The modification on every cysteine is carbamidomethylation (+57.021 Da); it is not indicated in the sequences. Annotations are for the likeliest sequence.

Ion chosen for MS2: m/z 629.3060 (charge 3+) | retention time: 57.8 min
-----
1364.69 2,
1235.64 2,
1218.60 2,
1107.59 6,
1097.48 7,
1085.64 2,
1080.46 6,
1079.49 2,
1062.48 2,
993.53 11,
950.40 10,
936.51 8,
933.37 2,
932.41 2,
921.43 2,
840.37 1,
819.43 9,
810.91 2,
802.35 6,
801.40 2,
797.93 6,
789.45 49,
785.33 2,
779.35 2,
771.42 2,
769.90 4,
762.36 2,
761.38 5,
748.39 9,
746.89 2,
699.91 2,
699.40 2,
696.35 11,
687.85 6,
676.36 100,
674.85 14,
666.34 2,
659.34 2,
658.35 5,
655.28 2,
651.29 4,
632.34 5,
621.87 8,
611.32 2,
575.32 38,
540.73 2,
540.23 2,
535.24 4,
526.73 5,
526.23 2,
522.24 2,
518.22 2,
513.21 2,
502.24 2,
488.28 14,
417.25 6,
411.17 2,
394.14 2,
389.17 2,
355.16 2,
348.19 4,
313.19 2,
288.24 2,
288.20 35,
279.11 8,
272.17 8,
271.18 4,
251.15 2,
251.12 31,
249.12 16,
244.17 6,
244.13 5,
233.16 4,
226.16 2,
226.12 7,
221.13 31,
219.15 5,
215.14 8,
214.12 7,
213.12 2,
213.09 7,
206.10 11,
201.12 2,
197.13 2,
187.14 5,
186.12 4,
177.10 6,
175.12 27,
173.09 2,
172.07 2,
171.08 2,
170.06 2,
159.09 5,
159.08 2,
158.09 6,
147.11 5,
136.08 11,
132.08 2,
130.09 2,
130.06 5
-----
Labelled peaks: {"y1": 175.12, "y2": 288.20, "y3": 417.25, "y4": 488.28, "y5": 575.32, "y6": 676.36, "y7": 789.45, "y8": 936.51, "y9": 993.53, "y10": 1107.59, "y11": 1235.64, "y12": 1364.69, "y13²⁺": 746.89, "b2": 279.11, "b3": 394.14, "b4": 522.24, "b5": 651.29, "b6": 779.35, "b8": 950.40, "b9": 1097.48, "y1-NH3": 158.09, "y2-NH3": 271.18, "y6-H2O": 658.35, "y6-NH3": 659.34, "y7-H2O": 771.42, "y11-NH3": 1218.60, "b8-NH3": 933.37, "b9-NH3": 1080.46, "b9-H2O²⁺": 540.23, "b9-NH3²⁺": 540.73, "a2": 251.12, "internal SA": 159.08, "internal NG": 172.07, "internal IT-CO": 187.14, "internal IT-H2O": 197.13, "internal IT": 215.14, "internal DK": 244.13, "internal TSAE": 389.17}
First choice: MFDKEQNGFITSAELR
Certainty: very strong
Elemental formula: C82H128N22O27S; Monoisotopic mass: 1884.9040 Da; Share of listed intensity explained: 59%; Backbone bonds with an ion: 14 of 15; Source protein: EF-hand domain-containing protein (DPMN_078217, A0A9D4BQB1); Taxon: Dreissena polymorpha; Stretches of unproven order: M1-F2

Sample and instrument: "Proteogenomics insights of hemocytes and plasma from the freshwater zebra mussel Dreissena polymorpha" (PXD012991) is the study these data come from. The sample analysed here came from Dreissena polymorpha. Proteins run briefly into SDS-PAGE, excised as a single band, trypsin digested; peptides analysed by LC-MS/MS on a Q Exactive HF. Digestion protease: trypsin.